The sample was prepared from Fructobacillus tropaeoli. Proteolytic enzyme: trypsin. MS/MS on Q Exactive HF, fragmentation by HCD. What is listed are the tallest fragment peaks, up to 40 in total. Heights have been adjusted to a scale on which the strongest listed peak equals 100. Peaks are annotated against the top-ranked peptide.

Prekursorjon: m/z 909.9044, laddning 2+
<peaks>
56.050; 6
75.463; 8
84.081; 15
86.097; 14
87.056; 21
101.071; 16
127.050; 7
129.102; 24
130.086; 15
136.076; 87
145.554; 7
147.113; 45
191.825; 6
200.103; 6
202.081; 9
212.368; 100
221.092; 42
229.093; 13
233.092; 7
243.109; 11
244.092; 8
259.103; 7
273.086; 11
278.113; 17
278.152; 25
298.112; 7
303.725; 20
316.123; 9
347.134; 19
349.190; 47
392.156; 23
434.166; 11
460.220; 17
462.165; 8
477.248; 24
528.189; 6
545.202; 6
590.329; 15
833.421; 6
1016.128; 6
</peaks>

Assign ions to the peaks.
| m/z | ion |
|---|---|
| 147.113 | y(1) +K |
| 278.152 | y(2) +M |
| 349.190 | y(3) +A |
| 477.248 | y(4) +Q |
| 590.329 | y(5) +L |
| 833.421 | y(7) +DQ |
| 221.092 | b(2) +YG |
| 278.113 | b(3) +G |
| 392.156 | b(4) +N |
| 129.102 | y(1)-H2O |
| 130.086 | y(1)-NH3 |
| 460.220 | y(4)-NH3 |
| 462.165 | b(5)-NH3 |
| 200.103 | int(QA) |
| 202.081 | int(NS) |
| 229.093 | int(GGN) |
| 244.092 | int(QD) |
| 259.103 | int(GNS) |
| 316.123 | int(GGNS) |
| 84.081 | imm(K-NH3) |
| 86.097 | imm(L/I) |
| 87.056 | imm(N) |
| 101.071 | imm(Q) |
| 136.076 | imm(Y) |

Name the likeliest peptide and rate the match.
YGGNSTDYQDQLQAMK (confidence 99%)

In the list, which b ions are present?
b2, b3 and b4.

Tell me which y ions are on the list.
y1, y2, y3, y4, y5 and y7.